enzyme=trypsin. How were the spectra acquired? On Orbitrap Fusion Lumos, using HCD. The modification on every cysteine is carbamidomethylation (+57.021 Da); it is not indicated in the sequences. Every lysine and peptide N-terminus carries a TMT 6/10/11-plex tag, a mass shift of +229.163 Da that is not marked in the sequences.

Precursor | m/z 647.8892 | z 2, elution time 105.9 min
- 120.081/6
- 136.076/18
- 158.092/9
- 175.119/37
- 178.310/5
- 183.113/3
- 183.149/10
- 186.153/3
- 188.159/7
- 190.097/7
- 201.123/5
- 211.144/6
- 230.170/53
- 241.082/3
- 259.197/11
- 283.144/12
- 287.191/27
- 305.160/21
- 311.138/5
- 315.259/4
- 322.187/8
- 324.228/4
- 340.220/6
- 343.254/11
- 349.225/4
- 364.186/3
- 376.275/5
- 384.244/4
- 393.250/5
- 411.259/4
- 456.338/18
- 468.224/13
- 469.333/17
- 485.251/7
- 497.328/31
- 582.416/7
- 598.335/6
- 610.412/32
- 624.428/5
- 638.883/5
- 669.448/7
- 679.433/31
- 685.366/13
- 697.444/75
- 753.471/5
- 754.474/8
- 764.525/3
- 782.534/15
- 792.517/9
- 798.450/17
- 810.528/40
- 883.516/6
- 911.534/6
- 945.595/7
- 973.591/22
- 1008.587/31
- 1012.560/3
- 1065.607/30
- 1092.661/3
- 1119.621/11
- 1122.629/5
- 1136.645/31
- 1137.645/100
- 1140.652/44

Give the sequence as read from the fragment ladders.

Precursor: m/z 647.8892; charge: 2+; neutral mass: 1293.764 Da.

The y-ion series, read from the C-terminus, with a start of 19.018 (water plus a proton):
y1 175.119: +156.101 = R
y2 322.187: +147.068 = F
y3 485.251: +163.064 = Y
y4 598.335: +113.084 = L/I
y5 685.366: +87.031 = S
y6 798.450: +113.084 = L/I
y7 911.534: +113.084 = L/I
y8 1008.587: +97.053 = P
From the last y ion up to MH+: 286.18 = G with the terminal +229.16

b fragments, read from the N-terminus, starting with one proton (1.007):
b1 287.191: +286.184 = G with the terminal +229.16
b2 384.244: +97.053 = P
b3 497.328: +113.084 = L/I
b4 610.412: +113.084 = L/I
b5 697.444: +87.032 = S
b6 810.528: +113.084 = L/I
b7 973.591: +163.063 = Y
Delta mass, final b ion to full peptide (MH+ minus water): 303.17 = perhaps F + R (order unknown)

The matching sequence is GPILSIYFR, which has a calculated mass of 1293.765 Da. Telling L from I takes more than these masses.

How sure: near certain
Identified fragments: 697.44: b5, 230.17: cleaved tag, 810.53: b6, 175.12: y1, 610.41: b4, 497.33: b3, 1008.59: y8, 679.43: b5-H2O, 287.19: b1, 973.59: b7, 305.16: y2-NH3, 136.08: immonium Y, 798.45: y6, 469.33: a3, 782.53: a6, 468.22: y3-NH3, 685.37: y5, 283.14: int YF-CO, 259.20: a1, 183.15: int PI-CO, 792.52: b6-H2O, 158.09: y1-NH3, 322.19: y2, 669.45: a5, 582.42: a4, 945.60: a7, 485.25: y3, 911.53: y7, 120.08: immonium F, 598.34: y4, 211.14: int PI, 201.12: int LS, 638.88: precursor-H2O(2+), 311.14: int YF, 411.26: int PILS, 384.24: b2, 324.23: int PIL, 183.11: int LS-H2O, 364.19: int SIY